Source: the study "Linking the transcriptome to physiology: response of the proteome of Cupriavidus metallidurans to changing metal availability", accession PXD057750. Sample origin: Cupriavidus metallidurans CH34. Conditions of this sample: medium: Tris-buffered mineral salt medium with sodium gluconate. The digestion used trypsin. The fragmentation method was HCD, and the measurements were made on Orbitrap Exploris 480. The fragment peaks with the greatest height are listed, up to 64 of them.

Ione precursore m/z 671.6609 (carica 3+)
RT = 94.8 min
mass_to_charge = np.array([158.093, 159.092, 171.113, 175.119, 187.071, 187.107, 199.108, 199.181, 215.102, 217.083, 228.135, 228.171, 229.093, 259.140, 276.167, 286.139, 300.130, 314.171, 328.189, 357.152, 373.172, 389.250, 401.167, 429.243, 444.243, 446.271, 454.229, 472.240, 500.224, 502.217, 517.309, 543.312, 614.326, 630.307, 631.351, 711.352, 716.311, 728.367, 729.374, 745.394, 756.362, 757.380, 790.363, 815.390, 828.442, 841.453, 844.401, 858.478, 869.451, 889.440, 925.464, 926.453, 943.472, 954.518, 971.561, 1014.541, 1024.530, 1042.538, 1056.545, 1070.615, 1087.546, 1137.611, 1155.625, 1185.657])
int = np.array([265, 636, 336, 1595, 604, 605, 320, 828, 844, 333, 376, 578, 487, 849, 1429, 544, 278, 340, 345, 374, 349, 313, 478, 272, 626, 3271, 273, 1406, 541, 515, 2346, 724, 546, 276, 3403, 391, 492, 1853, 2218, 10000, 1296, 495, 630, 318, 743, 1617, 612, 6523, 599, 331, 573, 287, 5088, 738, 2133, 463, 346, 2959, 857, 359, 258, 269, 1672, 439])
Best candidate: TPQDLQGWPTVGNLDDTR
Estimated confidence: 90%
Competing matches: none in contention
Modifications: none | Molecular formula: C86H133N25O31 | Calculated mass: 2011.9599 Da | Intensity explained: 9% | Species: Cupriavidus metallidurans | Observed mass: 2011.961 Da | Residues whose order the peaks leave open: T1-P2, Q3-W8, P9-T10, G12-D16
Annotation: 158.093 y1-NH3, 159.092 Imm-W, 171.113 a2, 175.119 y1, 199.108 b2, 259.140 y2-NH3, 276.167 y2, 790.363 y7, 889.440 y8, 1087.546 y10
Probable second peptide in the scan: VKSEVGEVDVLINNAGITR, charge 3, m/z 671.70; its peaks: 228.171 b2, 389.250 y3, 444.243 b4, 446.271 y4, 517.309 y5, 543.312 b5, 631.351 y6, 729.374 b7, 745.394 y7, 828.442 b8, 858.478 y8, 943.472 b9, 971.561 y9, 1042.538 b10, 1155.625 b11, 1185.657 y11